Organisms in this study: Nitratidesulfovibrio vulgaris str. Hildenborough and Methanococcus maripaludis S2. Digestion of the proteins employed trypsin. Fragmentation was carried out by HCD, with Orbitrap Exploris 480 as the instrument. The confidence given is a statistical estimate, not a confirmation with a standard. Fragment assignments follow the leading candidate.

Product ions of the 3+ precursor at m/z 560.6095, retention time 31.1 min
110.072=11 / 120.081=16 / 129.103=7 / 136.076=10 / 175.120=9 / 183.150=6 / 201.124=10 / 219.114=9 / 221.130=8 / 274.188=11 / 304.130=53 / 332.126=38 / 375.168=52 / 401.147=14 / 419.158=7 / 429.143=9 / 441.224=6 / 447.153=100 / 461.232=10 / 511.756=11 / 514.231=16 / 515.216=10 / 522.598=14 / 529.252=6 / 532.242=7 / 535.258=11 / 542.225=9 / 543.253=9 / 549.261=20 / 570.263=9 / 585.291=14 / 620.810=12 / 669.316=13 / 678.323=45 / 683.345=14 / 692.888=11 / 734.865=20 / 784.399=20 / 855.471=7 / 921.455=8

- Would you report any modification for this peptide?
  No, none to report.

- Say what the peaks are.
  y1 = 175.120; y3 = 441.224; y4 = 570.263; y5 = 683.345; y6 = 784.399; y7 = 921.455; y7++ = 461.232; y8++ = 511.756; y9++ = 585.291; y10++ = 620.810; y11++ = 678.323; y12++ = 734.865; y13+++ = 522.598; y11-H2O++ = 669.316; immonium H = 110.072; immonium F = 120.081

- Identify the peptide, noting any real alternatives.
  #1 NPLDAFTHTLEHER, 90%